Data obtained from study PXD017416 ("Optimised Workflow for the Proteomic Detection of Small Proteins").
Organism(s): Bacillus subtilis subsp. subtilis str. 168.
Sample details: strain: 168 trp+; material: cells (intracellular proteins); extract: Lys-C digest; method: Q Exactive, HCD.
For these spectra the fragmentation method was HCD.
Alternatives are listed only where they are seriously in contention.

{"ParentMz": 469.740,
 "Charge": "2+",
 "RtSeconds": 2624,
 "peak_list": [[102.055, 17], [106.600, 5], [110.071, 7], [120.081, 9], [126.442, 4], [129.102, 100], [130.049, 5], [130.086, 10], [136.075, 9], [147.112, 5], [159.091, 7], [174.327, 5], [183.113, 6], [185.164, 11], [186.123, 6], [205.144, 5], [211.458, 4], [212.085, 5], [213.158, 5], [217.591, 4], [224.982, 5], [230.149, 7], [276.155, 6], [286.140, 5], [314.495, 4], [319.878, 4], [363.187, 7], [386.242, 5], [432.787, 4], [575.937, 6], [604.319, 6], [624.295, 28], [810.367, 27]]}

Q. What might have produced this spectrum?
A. KWFNSEK (confidence 0.99)

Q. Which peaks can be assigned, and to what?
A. 129.102 is y1-H2O, 624.295 is y5, 810.367 is y6, 102.055 is E immonium, 130.086 is y1-NH3, 120.081 is F immonium, 159.091 is W immonium, 363.187 is y3, 276.155 is y2, 147.112 is y1